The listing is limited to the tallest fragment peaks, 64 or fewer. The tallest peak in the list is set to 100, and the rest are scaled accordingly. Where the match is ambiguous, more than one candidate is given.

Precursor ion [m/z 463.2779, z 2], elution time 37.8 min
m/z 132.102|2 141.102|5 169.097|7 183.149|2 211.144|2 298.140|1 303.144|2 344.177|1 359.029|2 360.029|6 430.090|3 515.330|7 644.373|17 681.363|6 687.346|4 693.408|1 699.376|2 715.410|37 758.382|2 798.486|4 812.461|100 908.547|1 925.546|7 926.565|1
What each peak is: y1 +L 132.102 | y5 515.330 | y6 +E 644.373 | y7 +A 715.410 | y8 +P 812.461 | b2 +IP 211.144 | a2 183.149 | parent 925.546 | internal PA-CO 141.102 | internal PA 169.097 | internal PAE 298.140
Suggested sequence: IPAEGRVAL
Estimated confidence: strong
Runners-up: LPAGRPTTL (very weak)
The fragments do not clearly separate these candidates.
Formula: C41H72N12O12
Calculated monoisotopic mass: 924.5393 Da
Precursor neutral mass: 924.541 Da
Residues the ladder does not order: G5-A8

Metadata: Sample species: Homo sapiens. Sample conditions: strain: C1R.B*07:02; material: B-lymphoblastoid cells; genotype: transfected with HLA-B*07:02; treatment: uninfected; extract: HLA class I peptides immunopurified with W6/32 antibody; fraction: pool 4. The peptides were not produced by a protease digestion step. Spectra were acquired on Q Exactive.